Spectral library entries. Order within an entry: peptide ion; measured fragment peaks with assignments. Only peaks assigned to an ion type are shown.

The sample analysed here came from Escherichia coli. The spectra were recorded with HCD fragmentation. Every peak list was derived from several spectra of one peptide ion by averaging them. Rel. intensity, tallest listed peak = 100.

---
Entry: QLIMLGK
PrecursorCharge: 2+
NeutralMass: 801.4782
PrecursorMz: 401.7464
mz: [84.045,84.081,86.097,101.072,101.108,104.053,129.103,130.087,147.113,186.124,187.108,199.181,204.135,214.155,224.140,225.124,227.176,242.150,317.219,337.224,338.207,392.742,448.259,468.265,561.344]
intensity: [9,18,100,6,2,11,24,13,19,8,3,6,37,10,11,3,5,2,21,8,8,18,18,6,9]
annotation: ["immonium Q-NH3","immonium K-NH3","immonium L/I","a1","immonium K","immonium M","y1-H2O","y1-NH3","y1","y2-H2O","y2-NH3","internal-LI-CO","y2","a2","b2-H2O","b2-NH3","internal-LI","b2","y3","b3-H2O","b3-NH3","precursor-H2O 2+","y4","b4-H2O","y5"]
Chance of being right: 99%

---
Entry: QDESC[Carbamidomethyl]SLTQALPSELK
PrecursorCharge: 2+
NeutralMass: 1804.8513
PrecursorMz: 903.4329
mz: [129.102,130.086,133.043,147.113,157.097,167.081,173.128,183.113,185.092,187.144,197.128,201.123,215.139,216.098,226.082,227.066,230.113,244.093,260.197,296.124,301.151,314.134,355.125,356.108,371.229,373.135,389.239,442.156,443.140,460.167,476.271,555.313,573.324,686.408,757.446,868.478,885.507,894.428,986.552,1099.635,1102.444,1103.436,1186.668,1215.532,1346.694,1433.722]
intensity: [13,6,6,13,3,3,5,3,6,10,3,5,5,7,10,13,5,17,15,9,6,18,8,12,4,12,3,9,15,6,7,6,100,17,14,5,7,6,22,7,5,6,11,6,5,7]
annotation: ["y1-H2O","y1-NH3","immonium C(cam)","y1","internal-PS-CO","internal-PS-H2O","internal-SL-CO","internal-SL-H2O","internal-PS","internal-LT-CO","internal-LT-H2O","internal-SL","internal-LT","a2","b2-H2O","b2-NH3","internal-TQ","b2","y2","internal-PSE-H2O","internal-TQA","internal-PSE","b3-H2O","b3-NH3","y3-H2O","b3","y3","b4-H2O","b4-NH3","b4","y4","y5-H2O","y5","y6","y7","y8-NH3","y8","precursor-H2O 2+","y9","y10","b10-H2O","b10-NH3","y11","b11-H2O","y12","y13"]
Chance of being right: 99%

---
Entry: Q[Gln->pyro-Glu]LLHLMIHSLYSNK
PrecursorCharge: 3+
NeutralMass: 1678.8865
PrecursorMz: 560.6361
mz: [129.102,130.087,136.076,147.113,173.129,197.129,201.124,225.098,244.129,251.103,261.156,331.161,348.189,415.712,424.717,447.272,475.267,485.271,494.227,511.252,519.782,528.787,554.633,576.325,585.329,588.352,603.322,624.336,671.851,691.397,693.359,694.345,711.368,719.391,830.419,848.429,961.510,969.535]
intensity: [100,33,41,34,15,12,14,9,12,6,20,6,25,10,21,30,61,34,5,28,35,46,26,18,12,59,18,18,14,6,6,6,52,64,5,15,6,6]
annotation: ["y1-H2O","y1-NH3","immonium Y","y1","internal-SL-CO","a2","internal-SL","internal-HS","y2-NH3","internal-YS","y2","y3-NH3","y3","y7-H2O 2+","y7 2+","a4","b4","b8 2+","y4-NH3","y4","b9-H2O 2+","b9 2+","precursor-H2O 3+","b10-H2O 2+","b10 2+","b5","y10 2+","y5","y11 2+","a6","y6-H2O","y6-NH3","y6","b6","y7-H2O","y7","y8","b8"]
Chance of being right: 99%

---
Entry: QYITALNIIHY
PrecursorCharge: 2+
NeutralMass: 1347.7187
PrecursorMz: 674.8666
mz: [101.071,110.072,136.076,145.097,157.134,173.092,185.128,187.144,197.128,215.139,251.150,264.134,274.118,275.102,292.129,299.171,301.129,319.140,387.203,388.186,400.219,405.213,412.255,432.224,478.275,489.234,545.309,559.287,659.351,665.861,672.372,772.435,786.414,843.472,899.498,944.520,1012.583,1057.604]
intensity: [10,64,28,6,4,8,5,5,9,11,15,59,32,8,28,19,13,100,9,8,9,12,11,21,4,11,5,6,13,7,5,15,19,13,15,25,9,13]
annotation: ["a1","immonium H","immonium Y","internal-TA-CO","internal-AL-CO","internal-TA","internal-AL","internal-IT-CO","internal-IT-H2O","internal-IT","internal-IH","a2","b2-H2O","b2-NH3","b2","internal-ALN","y2-H2O","y2","b3-H2O","b3-NH3","internal-TALN","b3","internal-ALNI","y3","internal-NIIH","b4-NH3","y4","b5-H2O","y5","precursor-H2O 2+","b6-H2O","y6","b7-H2O","y7","b8-H2O","y8","b9-H2O","y9"]
Chance of being right: 99%

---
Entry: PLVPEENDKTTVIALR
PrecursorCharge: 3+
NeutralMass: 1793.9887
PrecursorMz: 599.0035
mz: [169.134,173.129,175.120,183.150,197.129,199.108,201.124,211.145,227.103,244.131,288.204,310.214,356.147,359.241,470.193,472.326,495.937,565.833,571.396,585.217,621.350,630.354,672.443,685.869,694.875,713.308,734.397,734.893,743.401,773.492,783.929,784.427,792.936,849.479,901.587,1016.617,1130.659,1259.700,1388.744,1485.796]
intensity: [3,2,16,66,3,8,2,99,11,2,3,15,7,9,3,10,3,3,6,11,6,11,15,4,8,4,8,11,100,24,2,3,22,2,11,5,7,6,3,2]
annotation: ["internal-VP-CO","internal-TV-CO","y1","a2","internal-VP","internal-PE-CO","internal-TV","b2","internal-PE","internal-DK","y2","b3","internal-PEE","y3","internal-PEEN","y4","y13 3+","y10 2+","y5","internal-PEEND","y11-H2O 2+","y11 2+","y6","y12-H2O 2+","y12 2+","internal-PEENDK","y13-H2O 2+","y13-NH3 2+","y13 2+","y7","y14-H2O 2+","y14-NH3 2+","y14 2+","y15 2+","y8","y9","y10","y11","y12","y13"]
Chance of being right: 99%